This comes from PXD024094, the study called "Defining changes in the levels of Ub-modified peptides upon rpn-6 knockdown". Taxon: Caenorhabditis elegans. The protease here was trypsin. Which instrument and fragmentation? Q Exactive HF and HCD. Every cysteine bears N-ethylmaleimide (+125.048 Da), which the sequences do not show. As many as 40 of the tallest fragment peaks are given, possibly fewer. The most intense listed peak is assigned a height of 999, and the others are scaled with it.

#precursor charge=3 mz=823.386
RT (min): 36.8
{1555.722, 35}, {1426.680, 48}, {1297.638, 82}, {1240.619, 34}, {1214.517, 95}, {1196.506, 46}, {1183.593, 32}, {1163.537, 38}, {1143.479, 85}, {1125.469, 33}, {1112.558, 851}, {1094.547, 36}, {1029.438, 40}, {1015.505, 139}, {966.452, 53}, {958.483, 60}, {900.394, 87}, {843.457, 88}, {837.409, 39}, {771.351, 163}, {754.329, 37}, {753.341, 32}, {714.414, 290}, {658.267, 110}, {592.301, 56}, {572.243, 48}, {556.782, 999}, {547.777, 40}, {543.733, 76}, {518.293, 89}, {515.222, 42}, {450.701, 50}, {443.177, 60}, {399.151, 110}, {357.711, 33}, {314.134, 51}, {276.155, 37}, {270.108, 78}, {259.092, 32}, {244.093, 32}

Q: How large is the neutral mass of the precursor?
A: Neutral mass: 2467.136 Da; formula: (m/z − 1.00728) × 3.

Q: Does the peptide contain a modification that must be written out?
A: Yes, as follows: a diglycine remnant of ubiquitin on K21.

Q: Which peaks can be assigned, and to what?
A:
y2	276.155
y3	518.293
y5	714.414
y5++	357.711
y6	843.457
y7	958.483
y8	1015.505
y9	1112.558
y9++	556.782
y10	1183.593
y10++	592.301
y11	1240.619
y12	1297.638
y13	1426.680
y14	1555.722
y21++	1163.537
y9-H2O	1094.547
y9-H2O++	547.777
int. EGG	244.093
int. EE	259.092
int. PGD	270.108
int. PTD	314.134
int. PGDE	399.151
int. PTDE	443.177
int. PTDETN	658.267

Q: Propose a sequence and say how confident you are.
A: {"AAPTDETNIEEGGAPGDEPVK(+114.04)EK": "98%"}